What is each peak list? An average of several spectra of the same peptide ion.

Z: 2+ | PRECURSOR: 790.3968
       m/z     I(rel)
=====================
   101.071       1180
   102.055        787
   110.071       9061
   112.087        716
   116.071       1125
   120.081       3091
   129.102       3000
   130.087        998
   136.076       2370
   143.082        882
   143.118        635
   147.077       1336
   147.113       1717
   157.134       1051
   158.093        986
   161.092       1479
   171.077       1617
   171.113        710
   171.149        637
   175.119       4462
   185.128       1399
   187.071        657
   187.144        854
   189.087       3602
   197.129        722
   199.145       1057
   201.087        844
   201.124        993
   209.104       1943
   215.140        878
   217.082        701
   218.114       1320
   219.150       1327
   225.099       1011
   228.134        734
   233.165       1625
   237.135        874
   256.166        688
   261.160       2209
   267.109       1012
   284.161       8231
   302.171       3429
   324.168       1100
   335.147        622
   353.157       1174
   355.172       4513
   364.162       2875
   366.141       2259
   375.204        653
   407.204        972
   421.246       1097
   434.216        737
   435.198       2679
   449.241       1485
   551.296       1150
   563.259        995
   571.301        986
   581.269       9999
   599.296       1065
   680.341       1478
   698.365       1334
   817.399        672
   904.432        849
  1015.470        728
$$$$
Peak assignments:
101.071: immonium Q
102.055: immonium E
110.071: immonium H
120.081: immonium F
147.077: y1
161.092: a2
171.077: b2-H2O
187.144: int. TI-CO
189.087: b2
197.129: int. VP
201.087: y2-NH3
209.104: int. HA
215.140: int. TI
218.114: y2
225.099: int. SH
228.134: int. VQ
233.165: int. IF-CO
237.135: int. HV
261.160: int. IF
267.109: int. EH
284.161: b3-H2O
302.171: b3
324.168: int. SHV
335.147: int. QSH-H2O
353.157: int. QSH
355.172: y3
364.162: int. PEH
375.204: int. FVQ
421.246: a4
435.198: int. PEHA
449.241: b4
563.259: y5-H2O
581.269: y5
680.341: y6
817.399: y7
904.432: y8
1015.470: y9-NH3
Best match: STIFVQSHVPEHAQ (near certain, 99%)
PTMs: none
Bond coverage: 10 of 13
Taxon: Escherichia coli
Order taken from the database: S1-T2, V5-Q6, P10-E11

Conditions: The sample comes from Escherichia coli. Fragmented by HCD.